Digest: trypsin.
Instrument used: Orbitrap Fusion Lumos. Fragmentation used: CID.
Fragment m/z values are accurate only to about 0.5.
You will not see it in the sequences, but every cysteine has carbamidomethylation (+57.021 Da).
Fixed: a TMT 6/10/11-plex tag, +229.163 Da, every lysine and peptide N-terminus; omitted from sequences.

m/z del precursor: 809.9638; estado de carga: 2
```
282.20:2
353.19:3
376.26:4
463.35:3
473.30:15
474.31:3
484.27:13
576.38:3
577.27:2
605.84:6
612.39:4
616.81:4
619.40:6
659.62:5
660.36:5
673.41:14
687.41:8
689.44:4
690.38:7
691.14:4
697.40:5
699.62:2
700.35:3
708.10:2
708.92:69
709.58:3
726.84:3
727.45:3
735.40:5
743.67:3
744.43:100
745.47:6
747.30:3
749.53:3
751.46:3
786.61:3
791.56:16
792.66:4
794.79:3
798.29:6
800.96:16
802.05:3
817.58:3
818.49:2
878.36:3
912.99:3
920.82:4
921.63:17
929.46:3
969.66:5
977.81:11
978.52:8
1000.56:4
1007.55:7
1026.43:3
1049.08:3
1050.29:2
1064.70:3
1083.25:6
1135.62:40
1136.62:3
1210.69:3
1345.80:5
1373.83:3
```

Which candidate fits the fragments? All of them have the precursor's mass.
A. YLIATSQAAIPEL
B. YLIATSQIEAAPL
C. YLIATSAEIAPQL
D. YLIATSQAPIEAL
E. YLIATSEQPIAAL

YLIATSEQPIAAL, listed as E. The matched b and y ions number 6 for A, 6 for B, 6 for C, 6 for D and 11 for E.

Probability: 99%
Assigned peaks: y5 at 484.27, y6 at 612.39, y9 at 929.46, y10 at 1000.56, b3 at 619.40, b4 at 690.38, b5 at 791.56, b7 at 1007.55, b8 at 1135.62, b10 at 1345.80, b4-NH3 at 673.41, precursor-H2O++ at 800.96, b5 iso1 at 792.66, b8 iso1 at 1136.62